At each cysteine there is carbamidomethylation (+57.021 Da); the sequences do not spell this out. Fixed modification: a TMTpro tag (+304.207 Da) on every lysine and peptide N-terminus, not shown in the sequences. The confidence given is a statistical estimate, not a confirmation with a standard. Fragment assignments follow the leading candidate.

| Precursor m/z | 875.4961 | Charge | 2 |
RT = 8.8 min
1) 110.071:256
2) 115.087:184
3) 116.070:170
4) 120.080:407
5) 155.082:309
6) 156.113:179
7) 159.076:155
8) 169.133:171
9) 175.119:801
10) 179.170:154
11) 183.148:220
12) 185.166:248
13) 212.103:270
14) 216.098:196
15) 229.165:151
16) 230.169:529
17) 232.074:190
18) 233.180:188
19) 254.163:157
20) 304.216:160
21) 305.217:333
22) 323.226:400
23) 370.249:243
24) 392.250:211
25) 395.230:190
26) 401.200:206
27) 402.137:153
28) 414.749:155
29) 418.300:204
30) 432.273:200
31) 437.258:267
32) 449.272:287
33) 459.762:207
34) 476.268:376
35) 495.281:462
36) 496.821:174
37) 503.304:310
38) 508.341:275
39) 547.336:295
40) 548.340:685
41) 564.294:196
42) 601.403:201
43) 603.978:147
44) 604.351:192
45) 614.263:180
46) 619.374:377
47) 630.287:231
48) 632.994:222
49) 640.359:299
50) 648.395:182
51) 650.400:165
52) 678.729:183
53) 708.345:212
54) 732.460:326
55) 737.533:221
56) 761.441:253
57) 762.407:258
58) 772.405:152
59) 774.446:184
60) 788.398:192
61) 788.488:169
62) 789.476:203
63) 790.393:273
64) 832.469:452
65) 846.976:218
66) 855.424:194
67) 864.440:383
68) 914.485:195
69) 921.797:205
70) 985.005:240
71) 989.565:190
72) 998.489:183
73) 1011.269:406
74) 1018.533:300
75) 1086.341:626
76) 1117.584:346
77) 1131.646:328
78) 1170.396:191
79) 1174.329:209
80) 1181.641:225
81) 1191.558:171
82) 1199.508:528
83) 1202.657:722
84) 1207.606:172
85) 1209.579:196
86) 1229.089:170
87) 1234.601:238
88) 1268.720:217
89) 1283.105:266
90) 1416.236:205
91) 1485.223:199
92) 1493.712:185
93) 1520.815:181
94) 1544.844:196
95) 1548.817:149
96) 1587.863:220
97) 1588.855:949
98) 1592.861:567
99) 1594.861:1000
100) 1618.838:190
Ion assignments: y1 +R = 175.119; y5 = 601.403; y6 +C = 761.441; y7 +A = 832.469; y9 +GE = 1018.533; y11 +AL = 1202.657; b1 +S = 392.250; b2 +G = 449.272; b3 +V = 548.340; b4 +A = 619.374; b5 +L = 732.460; b6 +G = 789.476; b8 +EA = 989.565; y3-17 = 370.249; cleaved tag = 305.217
Likeliest peptide: SGVALGEACTIVLR (firm)
Mods: only the fixed ones
Molecular formula: C69[13C]7H133N19[15N]2O23S
Monoisotopic mass: 1748.9779 Da
Error: -0.2 ppm
Intensity explained: 20%
Protein match: T-complex protein 1 subunit beta (CCT2, P78371)
Termini: one end was not made by the enzyme

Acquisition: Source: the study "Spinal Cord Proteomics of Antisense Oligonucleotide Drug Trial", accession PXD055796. Sample source (organism): Homo sapiens. Conditions of this sample: run type: fraction series; material: spinal cord tissue; extract: high-pH reversed-phase peptide fraction; fraction: 87. Enzyme used for proteolysis: trypsin. MS/MS on Orbitrap Astral, fragmentation by HCD.